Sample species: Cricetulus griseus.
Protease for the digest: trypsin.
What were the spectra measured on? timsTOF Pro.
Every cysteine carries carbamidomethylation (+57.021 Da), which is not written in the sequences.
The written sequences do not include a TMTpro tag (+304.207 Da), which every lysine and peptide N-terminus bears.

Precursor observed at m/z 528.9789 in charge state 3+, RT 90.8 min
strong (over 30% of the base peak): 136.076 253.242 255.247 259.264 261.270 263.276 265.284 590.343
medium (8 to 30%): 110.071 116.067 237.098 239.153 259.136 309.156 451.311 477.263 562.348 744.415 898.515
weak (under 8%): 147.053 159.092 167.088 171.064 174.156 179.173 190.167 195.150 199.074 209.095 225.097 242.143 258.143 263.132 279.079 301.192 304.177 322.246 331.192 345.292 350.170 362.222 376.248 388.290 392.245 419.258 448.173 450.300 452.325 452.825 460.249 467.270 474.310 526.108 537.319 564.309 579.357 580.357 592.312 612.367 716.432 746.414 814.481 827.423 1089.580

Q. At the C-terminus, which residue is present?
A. Residue: lysine (K).

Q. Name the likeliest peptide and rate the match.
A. GDLPGVYQK
Reliability: fairly high, 95%

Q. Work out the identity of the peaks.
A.
136.076  imm(Y)
590.343  b3
744.415  b5
477.263  b2
562.348  a3
898.515  y5
451.311  y1